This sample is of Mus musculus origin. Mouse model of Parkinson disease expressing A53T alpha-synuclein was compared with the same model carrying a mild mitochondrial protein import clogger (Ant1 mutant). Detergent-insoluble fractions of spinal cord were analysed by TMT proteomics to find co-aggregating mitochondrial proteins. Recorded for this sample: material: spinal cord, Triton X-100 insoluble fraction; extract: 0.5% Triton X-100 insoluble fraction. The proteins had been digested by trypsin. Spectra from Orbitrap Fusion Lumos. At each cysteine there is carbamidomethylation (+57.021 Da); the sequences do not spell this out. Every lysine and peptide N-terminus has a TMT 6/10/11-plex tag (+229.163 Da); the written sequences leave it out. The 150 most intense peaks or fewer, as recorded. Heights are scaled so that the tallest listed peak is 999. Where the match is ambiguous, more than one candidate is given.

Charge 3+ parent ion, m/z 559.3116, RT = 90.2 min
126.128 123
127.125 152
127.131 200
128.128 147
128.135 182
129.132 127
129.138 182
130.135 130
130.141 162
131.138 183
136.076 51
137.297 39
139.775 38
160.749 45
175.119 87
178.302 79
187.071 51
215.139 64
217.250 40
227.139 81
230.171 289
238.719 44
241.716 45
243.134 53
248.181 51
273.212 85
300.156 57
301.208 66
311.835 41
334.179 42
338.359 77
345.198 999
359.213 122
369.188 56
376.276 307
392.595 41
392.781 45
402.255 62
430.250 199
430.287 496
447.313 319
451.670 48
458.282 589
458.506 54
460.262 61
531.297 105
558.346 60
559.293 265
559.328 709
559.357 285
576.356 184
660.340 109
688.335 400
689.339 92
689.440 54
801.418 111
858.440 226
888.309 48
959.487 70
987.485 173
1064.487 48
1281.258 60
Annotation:
m/z 376.28: y1 +K
m/z 447.31: y2 +A
m/z 576.36: y3 +E
m/z 689.44: y4 +L
m/z 301.21: b1 +A
m/z 430.25: b2 +E
m/z 688.34: b4 +EE
m/z 801.42: b5 +L
m/z 858.44: b6 +G
m/z 987.49: b7 +E
m/z 430.29: y2-NH3
m/z 558.35: y3-H2O
m/z 273.21: a1
m/z 402.26: a2
m/z 531.30: a3
m/z 660.34: a4
m/z 959.49: a7
m/z 187.07: GE internal
m/z 215.14: EL-CO internal
m/z 243.13: EL internal
m/z 300.16: ELG internal
m/z 230.17: cleaved tag
m/z 126.13: reporter
m/z 127.13: reporter
m/z 127.13: reporter
m/z 128.13: reporter
m/z 128.14: reporter
m/z 129.13: reporter
m/z 129.14: reporter
m/z 130.14: reporter
m/z 130.14: reporter
m/z 131.14: reporter
m/z 689.34: b4+i
Peptide call: AEEELGELEAK, confident
Theoretical neutral mass: 1674.9082 Da
Precursor mass error: +2.9 ppm
Bond coverage: 9 of 10
Source protein: Structural maintenance of chromosomes protein 3 (Smc3, Q9CW03)
Location: 685-695
Order not fixed by the main ion series: none